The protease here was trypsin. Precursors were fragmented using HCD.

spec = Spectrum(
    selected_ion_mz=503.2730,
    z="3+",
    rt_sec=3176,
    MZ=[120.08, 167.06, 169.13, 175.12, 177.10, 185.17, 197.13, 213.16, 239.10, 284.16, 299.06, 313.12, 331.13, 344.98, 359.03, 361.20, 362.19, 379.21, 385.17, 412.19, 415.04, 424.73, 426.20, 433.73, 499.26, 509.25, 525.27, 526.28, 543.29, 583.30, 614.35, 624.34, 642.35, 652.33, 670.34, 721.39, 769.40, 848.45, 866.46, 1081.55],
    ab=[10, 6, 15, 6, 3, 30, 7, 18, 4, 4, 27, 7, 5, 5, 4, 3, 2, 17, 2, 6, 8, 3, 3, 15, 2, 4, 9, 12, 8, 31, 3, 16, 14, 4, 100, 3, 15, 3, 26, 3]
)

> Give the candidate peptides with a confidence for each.
LVVDGGTPVSGFGFR (firm, 99%)

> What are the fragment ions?
120.08 → Imm-F
169.13 → int. PV-CO
175.12 → y1
185.17 → a2
197.13 → int. PV
213.16 → b2
284.16 → int. PVS
331.13 → int. DGGT
361.20 → y3-H2O
362.19 → y3-NH3
379.21 → y3
424.73 → y8-H2O^2
433.73 → y8^2
526.28 → y4
583.30 → y5
614.35 → a7
624.34 → b7-H2O
642.35 → b7
652.33 → y6-H2O
670.34 → y6
721.39 → b8-H2O
769.40 → y7
848.45 → y8-H2O
866.46 → y8
1081.55 → y11

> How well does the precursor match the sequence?
The calculated value is m/z 503.2683, and the resulting error is +9.3 ppm.

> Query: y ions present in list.
y1, y3, y4, y5, y6, y7, y8 and y11.

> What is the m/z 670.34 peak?
The ion at m/z 670.34 is y6, corresponding to the last 6 residues (SGFGFR), charge 1+.